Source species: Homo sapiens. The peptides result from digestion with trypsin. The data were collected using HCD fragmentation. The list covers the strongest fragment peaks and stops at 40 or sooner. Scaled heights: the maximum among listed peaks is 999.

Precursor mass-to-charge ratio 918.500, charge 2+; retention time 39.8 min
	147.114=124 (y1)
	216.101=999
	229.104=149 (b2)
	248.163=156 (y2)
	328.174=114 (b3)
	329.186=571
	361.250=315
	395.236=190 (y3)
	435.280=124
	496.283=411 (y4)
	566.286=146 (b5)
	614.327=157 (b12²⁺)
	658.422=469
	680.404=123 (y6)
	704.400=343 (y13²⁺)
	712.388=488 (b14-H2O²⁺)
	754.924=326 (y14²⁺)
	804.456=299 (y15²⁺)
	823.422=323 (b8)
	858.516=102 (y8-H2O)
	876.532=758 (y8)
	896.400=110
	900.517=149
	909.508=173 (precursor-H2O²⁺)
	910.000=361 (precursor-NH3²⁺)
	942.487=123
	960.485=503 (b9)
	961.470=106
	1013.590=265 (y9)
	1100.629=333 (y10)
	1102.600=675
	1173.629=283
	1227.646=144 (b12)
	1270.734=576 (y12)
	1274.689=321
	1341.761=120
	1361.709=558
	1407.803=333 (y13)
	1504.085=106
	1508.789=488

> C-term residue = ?
Lysine, K.

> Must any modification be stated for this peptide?
No modification to report.

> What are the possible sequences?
{"PMVTHGLSHPVALTFTK": 0.99}

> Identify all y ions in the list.
y1, y2, y3, y4, y6, y8, y9, y10, y12, y13, y14 and y15.

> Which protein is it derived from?
E3 ubiquitin-protein ligase NHLRC1 (NHLRC1, Q6VVB1), residues 357 to 373.

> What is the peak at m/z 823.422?
At m/z 823.422: b8, corresponding to the first 8 residues (PMVTHGLS), charge 1+.

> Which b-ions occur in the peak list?
b2, b3, b5, b8, b9 and b12.